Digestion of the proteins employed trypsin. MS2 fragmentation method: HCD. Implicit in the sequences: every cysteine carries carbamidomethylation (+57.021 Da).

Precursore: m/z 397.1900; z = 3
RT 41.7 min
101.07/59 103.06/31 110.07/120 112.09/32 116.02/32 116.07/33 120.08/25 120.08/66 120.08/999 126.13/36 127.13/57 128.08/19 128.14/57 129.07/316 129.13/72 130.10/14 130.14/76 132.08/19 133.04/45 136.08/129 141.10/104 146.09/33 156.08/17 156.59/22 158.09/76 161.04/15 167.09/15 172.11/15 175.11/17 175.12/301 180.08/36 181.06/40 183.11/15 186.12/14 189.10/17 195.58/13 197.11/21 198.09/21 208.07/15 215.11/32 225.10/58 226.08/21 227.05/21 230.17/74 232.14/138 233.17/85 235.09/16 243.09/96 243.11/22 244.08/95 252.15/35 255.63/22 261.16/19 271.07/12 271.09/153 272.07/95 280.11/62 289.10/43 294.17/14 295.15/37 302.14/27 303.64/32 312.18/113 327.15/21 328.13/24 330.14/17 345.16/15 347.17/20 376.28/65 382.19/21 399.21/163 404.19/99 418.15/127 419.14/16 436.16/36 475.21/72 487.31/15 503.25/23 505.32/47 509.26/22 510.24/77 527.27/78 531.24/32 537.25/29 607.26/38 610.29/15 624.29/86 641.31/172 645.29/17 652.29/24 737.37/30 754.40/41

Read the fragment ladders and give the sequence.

Precursor (3+) at m/z 397.1900: neutral mass 1188.548 Da.

For the y series, read from the C-terminus and start from water plus a proton (19.018):
y1 175.12: +156.10 = R
y2 312.18: +137.06 = H
y3 399.21: +87.03 = S
y4 527.27: +128.06 = Q
y5 641.31: +114.04 = N
y6 754.40: +113.09 = L/I
Remaining mass between the last y ion and MH+: 435.16 = a stretch that the mass alone does not identify

In the b series, reading runs from the N-terminus and begins at a proton (1.007):
b2 289.10: +288.09 = a mass that would fit C(+57.02) + Q
b3 436.16: +147.06 = F

That gives [288.09 Da]FLNQSHR; these steps do not settle the rest. I and L are not distinguished.

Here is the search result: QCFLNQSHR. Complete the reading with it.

288.09 Da is QC[Carbamidomethyl], whose residues add up to 288.089.
The whole peptide comes to 1188.546 Da, against 1188.548 measured.

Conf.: secure
Identified fragments: 101.07 a1+ | 110.07 H immonium | 112.09 R-NH3 immonium | 120.08 F immonium | 133.04 C(cam) immonium | 156.59 y2++ | 158.09 y1-NH3+ | 175.12 y1+ | 197.11 int. SH-CO | 215.11 int. NQ-CO | 225.10 int. SH | 233.17 int. FL-CO | 243.11 int. NQ | 255.63 y4-NH3++ | 261.16 int. FL | 271.09 b2-H2O+ | 272.07 b2-NH3+ | 289.10 b2+ | 294.17 y2-H2O+ | 295.15 y2-NH3+ | 312.18 y2+ | 382.19 y3-NH3+ | 399.21 y3+ | 418.15 b3-H2O+ | 419.14 b3-NH3+ | 436.16 b3+ | 510.24 y4-NH3+ | 527.27 y4+ | 531.24 b4-H2O+ | 624.29 y5-NH3+ | 641.31 y5+ | 737.37 y6-NH3+ | 754.40 y6+